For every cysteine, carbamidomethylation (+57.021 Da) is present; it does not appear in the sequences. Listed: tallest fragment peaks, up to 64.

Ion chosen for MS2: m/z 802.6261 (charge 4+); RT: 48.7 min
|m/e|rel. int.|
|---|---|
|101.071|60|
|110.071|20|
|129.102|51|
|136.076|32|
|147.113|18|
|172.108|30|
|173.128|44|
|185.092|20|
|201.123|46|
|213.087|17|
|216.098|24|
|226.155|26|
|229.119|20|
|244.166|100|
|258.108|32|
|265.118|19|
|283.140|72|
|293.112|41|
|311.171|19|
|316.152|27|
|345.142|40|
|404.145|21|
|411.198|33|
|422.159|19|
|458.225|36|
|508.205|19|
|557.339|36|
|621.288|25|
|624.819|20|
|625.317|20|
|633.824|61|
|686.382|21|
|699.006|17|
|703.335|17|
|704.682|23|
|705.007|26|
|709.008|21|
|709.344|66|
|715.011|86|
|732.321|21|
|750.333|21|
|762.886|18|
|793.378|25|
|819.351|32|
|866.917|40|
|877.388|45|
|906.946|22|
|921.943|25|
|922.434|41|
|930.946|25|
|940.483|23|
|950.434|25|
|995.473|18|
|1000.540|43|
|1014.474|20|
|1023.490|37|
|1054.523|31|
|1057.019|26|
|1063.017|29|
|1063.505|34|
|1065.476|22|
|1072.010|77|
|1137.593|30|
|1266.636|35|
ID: LSQEYESIDPGQQFTW(+31.99)EHSNLEANKPK
Probability: 85%
Alternatives: another sequence or form, probability 15%
Modified residues: dioxidation on W16 | Elemental formula: C140H207N37O50 | Error: -1.2 ppm | Neutral mass: 3206.475 Da
Ions assigned:
- imm. Q, 101.071
- imm. H, 110.071
- y1-18, 129.102
- imm. Y, 136.076
- y1, 147.113
- a2, 173.128
- DP-28 internal, 185.092
- b2, 201.123
- DP internal, 213.087
- SQ internal, 216.098
- y2-18, 226.155
- ID internal, 229.119
- y2, 244.166
- QE internal, 258.108
- EY-28 internal, 265.118
- PGQ internal, 283.140
- EY internal, 293.112
- b3-18, 311.171
- SID internal, 316.152
- SQE internal, 345.142
- PGQQ internal, 411.198
- b4, 458.225
- SQEY internal, 508.205
- y5, 557.339
- b5, 621.288
- y11-18^2, 624.819
- y11-17^2, 625.317
- y11^2, 633.824
- y6, 686.382
- y18^3, 715.011
- b6-18, 732.321
- b6, 750.333
- y13^2, 793.378
- b7-18, 819.351
- y14^2, 866.917
- y15-18^2, 921.943
- y15-17^2, 922.434
- y15^2, 930.946
- b8, 950.434
- y9, 1000.540
- y17-18^2, 1014.474
- y17^2, 1023.490
- y18-18^2, 1063.017
- y18-17^2, 1063.505
- b9, 1065.476
- y18^2, 1072.010
- y10, 1137.593
- y11, 1266.636

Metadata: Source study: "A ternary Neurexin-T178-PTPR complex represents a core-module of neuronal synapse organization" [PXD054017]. The study covers Mus musculus and Rattus norvegicus. Proteins were subjected to digestion with trypsin.